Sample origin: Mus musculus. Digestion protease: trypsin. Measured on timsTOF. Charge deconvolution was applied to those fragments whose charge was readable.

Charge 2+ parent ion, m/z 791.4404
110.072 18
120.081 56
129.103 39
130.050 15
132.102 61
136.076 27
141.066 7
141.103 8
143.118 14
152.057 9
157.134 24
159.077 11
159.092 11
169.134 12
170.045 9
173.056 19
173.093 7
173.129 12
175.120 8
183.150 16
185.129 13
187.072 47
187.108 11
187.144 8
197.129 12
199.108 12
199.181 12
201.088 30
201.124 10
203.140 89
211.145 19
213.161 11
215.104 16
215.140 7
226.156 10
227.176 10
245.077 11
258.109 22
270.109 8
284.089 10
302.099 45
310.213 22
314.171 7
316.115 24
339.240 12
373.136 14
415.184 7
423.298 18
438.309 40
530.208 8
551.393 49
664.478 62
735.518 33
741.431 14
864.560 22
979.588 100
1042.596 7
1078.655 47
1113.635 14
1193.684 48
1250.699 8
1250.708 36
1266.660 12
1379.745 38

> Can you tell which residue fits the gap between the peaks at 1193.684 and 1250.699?
The separation is 57.015, consistent with glycine (G) at residue mass 57.021.

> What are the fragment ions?
| m/z | ion |
|---|---|
| 132.102 | y1 +L |
| 203.140 | y2 +A |
| 226.156 | b2 +KP |
| 339.240 | b3 +L |
| 438.309 | b4 +V |
| 551.393 | b5 +I |
| 664.478 | b6 +I |
| 735.518 | b7 +A |
| 864.560 | b8 +E |
| 979.588 | b9 +D |
| 1078.655 | b10 +V |
| 1193.684 | b11 +D |
| 1250.699 | b12 +G |
| 1379.745 | b13 +E |
| 185.129 | y2-H2O |
| 314.171 | y3-H2O |
| 159.077 | GE-CO internal |
| 173.056 | DG internal |
| 173.093 | AE-CO internal |
| 183.150 | PL-CO internal |
| 187.072 | GE internal |
| 187.108 | DV-CO internal |
| 199.181 | II-CO internal |
| 201.088 | AE internal |
| 211.145 | PL internal |
| 213.161 | LV internal |
| 215.104 | DV internal |
| 227.176 | II internal |
| 245.077 | ED internal |
| 258.109 | GEA internal |
| 284.089 | DGE-H2O internal |
| 302.099 | DGE internal |
| 310.213 | PLV internal |
| 316.115 | AED internal |
| 373.136 | DGEA internal |
| 415.184 | AEDV internal |
| 423.298 | PLVI internal |

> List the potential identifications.
KPLVIIAEDVDGEAL, 99%